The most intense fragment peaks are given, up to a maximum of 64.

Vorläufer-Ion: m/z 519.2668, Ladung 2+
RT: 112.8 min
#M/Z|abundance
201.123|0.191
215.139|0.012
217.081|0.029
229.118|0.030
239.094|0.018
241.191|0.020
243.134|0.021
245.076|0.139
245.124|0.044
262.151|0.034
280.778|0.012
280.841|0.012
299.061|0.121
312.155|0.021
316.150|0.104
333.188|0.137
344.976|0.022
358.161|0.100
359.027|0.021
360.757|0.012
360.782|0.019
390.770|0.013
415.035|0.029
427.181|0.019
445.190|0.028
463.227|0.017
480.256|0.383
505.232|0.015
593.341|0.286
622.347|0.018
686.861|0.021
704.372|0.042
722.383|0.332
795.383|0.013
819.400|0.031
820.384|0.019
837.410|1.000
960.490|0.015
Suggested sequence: SLDELFASR
Conf.: almost certain
Elemental formula: C45H72N12O16 | Monoisotopic mass: 1036.5189 Da | Matched intensity: 89% | Cleavages seen: 6 of 8 | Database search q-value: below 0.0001 | Organism: Chlorobaculum tepidum | Measured neutral mass: 1036.519 Da | Residues whose order the peaks leave open: S1-L2, S8-R9
What each peak is:
262.151  y2 +SR
333.188  y3 +A
480.256  y4 +F
593.341  y5 +L
722.383  y6 +E
837.410  y7 +D
201.123  b2 +SL
316.150  b3 +D
445.190  b4 +E
245.124  y2-NH3
463.227  y4-NH3
704.372  y6-H2O
819.400  y7-H2O
820.384  y7-NH3
427.181  b4-H2O
215.139  EL-CO internal
217.081  DE-CO internal
229.118  LD internal
243.134  EL internal
245.076  DE internal
358.161  LDE internal
505.232  DELF internal

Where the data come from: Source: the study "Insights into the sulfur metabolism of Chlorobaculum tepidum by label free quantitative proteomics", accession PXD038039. This one is from Chlorobaculum tepidum TLS. Label-free proteomics of the green sulfur bacterium Chlorobaculum tepidum at different metabolic states: sulfur production (10 h), start (20 h) and end (40 h) of sulfur consumption after incubation. Whole cell lysates and purified extracellular sulfur globules were analysed. Recorded for this sample: material: whole cell lysate; time: 40 hours post incubation. The proteins had been digested by trypsin. Peptide fragmentation: HCD.